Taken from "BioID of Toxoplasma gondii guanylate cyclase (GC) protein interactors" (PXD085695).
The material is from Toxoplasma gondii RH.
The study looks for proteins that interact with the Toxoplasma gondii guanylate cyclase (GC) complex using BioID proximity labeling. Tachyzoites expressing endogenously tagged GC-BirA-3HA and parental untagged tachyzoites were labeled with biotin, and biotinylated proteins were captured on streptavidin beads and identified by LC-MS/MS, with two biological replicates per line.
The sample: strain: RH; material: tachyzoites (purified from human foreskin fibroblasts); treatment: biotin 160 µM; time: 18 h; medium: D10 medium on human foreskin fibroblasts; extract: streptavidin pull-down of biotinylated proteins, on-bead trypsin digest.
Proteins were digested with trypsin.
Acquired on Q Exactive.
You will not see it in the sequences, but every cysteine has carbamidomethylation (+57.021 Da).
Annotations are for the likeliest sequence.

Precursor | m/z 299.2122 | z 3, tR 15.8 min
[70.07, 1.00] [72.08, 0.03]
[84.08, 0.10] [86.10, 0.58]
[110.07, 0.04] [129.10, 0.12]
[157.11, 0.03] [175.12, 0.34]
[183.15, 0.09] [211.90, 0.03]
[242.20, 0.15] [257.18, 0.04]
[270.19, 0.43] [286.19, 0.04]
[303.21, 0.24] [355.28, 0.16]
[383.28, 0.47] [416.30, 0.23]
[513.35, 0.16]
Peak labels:
imm P 70.07
imm L/I 86.10
b3 383.28
b2 270.19
y1 175.12
y2 303.21
y3 416.30
a3 355.28
y4 513.35
a2 242.20
imm K-NH3 84.08
y2-NH3 286.19
y4²⁺ 257.18
y1-H2O 157.11
Potential peptides:
1. RLLPIKR 0.99
Modified residues: none
Elemental formula: C41H78N14O8
Theoretical neutral mass: 894.6127 Da
Explained intensity: 93%
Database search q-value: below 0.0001
Species: Toxoplasma gondii
Residues whose order the peaks leave open: R1-L2